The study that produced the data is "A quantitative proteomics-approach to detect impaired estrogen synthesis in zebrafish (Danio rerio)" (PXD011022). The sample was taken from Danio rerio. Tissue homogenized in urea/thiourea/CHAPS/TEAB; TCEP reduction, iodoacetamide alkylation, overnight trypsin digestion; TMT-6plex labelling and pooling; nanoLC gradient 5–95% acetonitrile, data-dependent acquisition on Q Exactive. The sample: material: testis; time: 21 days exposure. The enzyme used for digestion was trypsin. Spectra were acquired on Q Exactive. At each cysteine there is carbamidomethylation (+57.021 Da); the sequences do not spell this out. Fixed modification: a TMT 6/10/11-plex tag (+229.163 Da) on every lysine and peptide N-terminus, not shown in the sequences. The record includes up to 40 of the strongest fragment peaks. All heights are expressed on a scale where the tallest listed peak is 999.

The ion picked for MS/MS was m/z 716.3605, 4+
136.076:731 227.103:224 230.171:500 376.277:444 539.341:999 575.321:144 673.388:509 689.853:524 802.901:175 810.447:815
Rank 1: GTWVHPEIDNPEYAADDAIYK
Probability: 0.90
Theoretical neutral mass: 2861.4278 Da; Share of listed intensity explained: 100%; Bond coverage: 7 of 20; Precursor neutral mass: 2861.413 Da
Fragment annotation: imm(Y) (136.076), int PE (227.103), intact tag (230.171), y1+ (376.277), y2+ (539.341), b8++ (575.321), b4+ (673.388), b10++ (689.853), b12++ (802.901), b5+ (810.447)